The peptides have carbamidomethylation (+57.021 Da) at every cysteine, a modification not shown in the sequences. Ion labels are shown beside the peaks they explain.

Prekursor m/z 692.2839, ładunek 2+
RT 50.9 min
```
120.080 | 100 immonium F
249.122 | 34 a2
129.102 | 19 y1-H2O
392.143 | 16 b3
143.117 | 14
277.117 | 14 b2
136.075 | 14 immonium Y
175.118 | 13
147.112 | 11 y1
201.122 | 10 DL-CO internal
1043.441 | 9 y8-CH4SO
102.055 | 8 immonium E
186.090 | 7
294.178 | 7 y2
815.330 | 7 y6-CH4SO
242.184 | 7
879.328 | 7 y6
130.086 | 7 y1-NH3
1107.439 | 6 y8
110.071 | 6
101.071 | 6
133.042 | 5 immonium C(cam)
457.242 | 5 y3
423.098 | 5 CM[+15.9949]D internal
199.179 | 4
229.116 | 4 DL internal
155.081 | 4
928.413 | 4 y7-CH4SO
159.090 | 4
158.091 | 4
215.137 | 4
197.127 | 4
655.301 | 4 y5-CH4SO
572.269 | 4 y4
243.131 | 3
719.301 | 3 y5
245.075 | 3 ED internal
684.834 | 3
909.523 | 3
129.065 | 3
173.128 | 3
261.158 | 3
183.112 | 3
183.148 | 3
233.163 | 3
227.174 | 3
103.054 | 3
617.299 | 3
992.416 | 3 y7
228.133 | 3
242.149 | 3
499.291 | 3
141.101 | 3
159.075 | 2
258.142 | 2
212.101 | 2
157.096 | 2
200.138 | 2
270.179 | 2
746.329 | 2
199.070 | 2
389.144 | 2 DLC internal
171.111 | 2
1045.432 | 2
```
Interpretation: FEDLCM[+15.9949]DYFK
Chance of being right: 99%
Mods: oxidation on M6
Chemical formula: C62H86N12O20S2
Precursor mass error: +0.7 ppm
Protein: Protein heat shock protein Hsp70 (HSP70A, B7FQ84)
Precursor neutral mass: 1382.553 Da
Order not shown by the fragments: F1-E2

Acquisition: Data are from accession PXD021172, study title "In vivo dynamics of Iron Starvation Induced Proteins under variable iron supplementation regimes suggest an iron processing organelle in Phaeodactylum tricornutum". Sample origin: Phaeodactylum tricornutum. Conditions of this sample: material: cells. The peptides come from proteins digested with trypsin. Instrument for these spectra: Q Exactive Plus.